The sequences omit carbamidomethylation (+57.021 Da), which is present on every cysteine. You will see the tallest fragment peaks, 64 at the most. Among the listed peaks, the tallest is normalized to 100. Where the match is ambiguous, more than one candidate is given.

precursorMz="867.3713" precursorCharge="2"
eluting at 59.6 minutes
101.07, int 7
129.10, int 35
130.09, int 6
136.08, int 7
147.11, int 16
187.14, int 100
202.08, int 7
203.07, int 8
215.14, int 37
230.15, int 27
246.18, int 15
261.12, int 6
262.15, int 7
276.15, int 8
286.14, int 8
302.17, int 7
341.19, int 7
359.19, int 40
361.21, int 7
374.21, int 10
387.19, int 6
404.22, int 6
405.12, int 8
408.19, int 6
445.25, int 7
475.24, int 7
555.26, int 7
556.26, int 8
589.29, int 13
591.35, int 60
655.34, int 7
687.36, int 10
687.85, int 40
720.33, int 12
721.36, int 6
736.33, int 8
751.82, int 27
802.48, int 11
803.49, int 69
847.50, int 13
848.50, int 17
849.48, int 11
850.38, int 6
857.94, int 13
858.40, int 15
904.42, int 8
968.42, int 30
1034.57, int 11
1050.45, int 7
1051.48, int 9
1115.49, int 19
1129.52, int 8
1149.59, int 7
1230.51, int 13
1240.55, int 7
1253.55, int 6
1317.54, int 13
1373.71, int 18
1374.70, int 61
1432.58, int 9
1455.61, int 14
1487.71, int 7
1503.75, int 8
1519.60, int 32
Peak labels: y1 +K at 147.11, y2 +E at 276.15, y3 +Q at 404.22, y5 +NA at 589.29, y6 +M at 720.33, y8 +TM(+15.99) at 968.42, y9 +F at 1115.49, y10 +D at 1230.51, y11 +S at 1317.54, y12 +D at 1432.58, y13 +S at 1519.60, b2 +TL at 215.14, b3 +S at 302.17, y1-H2O at 129.10, y1-NH3 at 130.09, y3-NH3 at 387.19, y8-CH4SO at 904.42, y11-CH4SO at 1253.55, y13-CH4SO at 1455.61, a2 at 187.14, int. SDSD at 405.12, Imm-Q at 101.07
Top candidate: TLSDSDFTM(+15.99)MNAQEK (0.80) / TLSDSDFTMM(+15.99)NAQEK (0.20)
The site of the modification is ambiguous.

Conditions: Enzyme: trypsin. The fragmentation method was HCD, and the measurements were made on Orbitrap Exploris 480.